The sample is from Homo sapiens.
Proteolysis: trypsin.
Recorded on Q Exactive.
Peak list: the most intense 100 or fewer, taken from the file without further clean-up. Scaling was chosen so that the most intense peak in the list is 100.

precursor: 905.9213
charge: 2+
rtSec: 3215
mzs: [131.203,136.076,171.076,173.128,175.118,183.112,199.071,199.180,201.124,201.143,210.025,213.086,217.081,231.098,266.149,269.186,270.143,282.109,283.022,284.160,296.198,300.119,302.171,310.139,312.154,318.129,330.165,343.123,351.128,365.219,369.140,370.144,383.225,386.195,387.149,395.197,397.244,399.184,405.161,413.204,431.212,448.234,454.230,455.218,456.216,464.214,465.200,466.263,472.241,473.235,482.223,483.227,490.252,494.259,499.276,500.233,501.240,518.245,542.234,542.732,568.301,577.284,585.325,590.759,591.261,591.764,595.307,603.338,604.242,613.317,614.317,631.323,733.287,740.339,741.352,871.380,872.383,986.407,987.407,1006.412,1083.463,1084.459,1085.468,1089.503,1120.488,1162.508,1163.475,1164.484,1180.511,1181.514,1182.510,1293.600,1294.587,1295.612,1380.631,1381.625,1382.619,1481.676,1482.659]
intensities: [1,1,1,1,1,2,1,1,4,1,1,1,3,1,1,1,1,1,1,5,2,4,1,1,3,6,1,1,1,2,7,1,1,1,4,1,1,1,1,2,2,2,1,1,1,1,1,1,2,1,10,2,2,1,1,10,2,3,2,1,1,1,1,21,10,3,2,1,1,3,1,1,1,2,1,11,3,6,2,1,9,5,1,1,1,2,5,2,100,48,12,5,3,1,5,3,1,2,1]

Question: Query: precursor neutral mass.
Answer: 1809.828 Da, where the mass equals 2 times (m/z − 1.00728).

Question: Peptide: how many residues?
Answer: It contains 15 residues.

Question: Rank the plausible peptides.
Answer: {"ISETSLPPDMYEC[Carbamidomethyl]LR": "very strong"}

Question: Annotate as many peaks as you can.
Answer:
imm. Y 136.076
a2 173.128
y1 175.118
b2-H2O 183.112
internal SE-H2O 199.071
b2 201.124
internal PD 213.086
internal SE 217.081
internal ET 231.098
internal SET-H2O 300.119
a3 302.171
internal PPD 310.139
b3-H2O 312.154
internal SET 318.129
b3 330.165
internal SETS 405.161
b4-H2O 413.204
b4 431.212
y3 448.234
a5 490.252
b5-H2O 500.233
b5-H2O 13C 501.240
b5 518.245
y8++ 542.234
y8++ 13C 542.732
y4 577.284
y9++ 590.759
y9++ 13C 591.261
y9++ 13C2 591.764
a6 603.338
internal PPDMY 604.242
b6-H2O 613.317
b6-H2O 13C 614.317
b6 631.323
internal PPDMYE 733.287
y5 740.339
y6 871.380
y6 13C 872.383
y7 986.407
y7 13C 987.407
y8 1083.463
y8 13C 1084.459
y8 13C2 1085.468
y9-H2O 1162.508
y9-NH3 1163.475
y9-NH3 13C 1164.484
y9 1180.511
y9 13C 1181.514
y9 13C2 1182.510
y10 1293.600
y11 1380.631
y11 13C 1381.625
y11 13C2 1382.619
y12 1481.676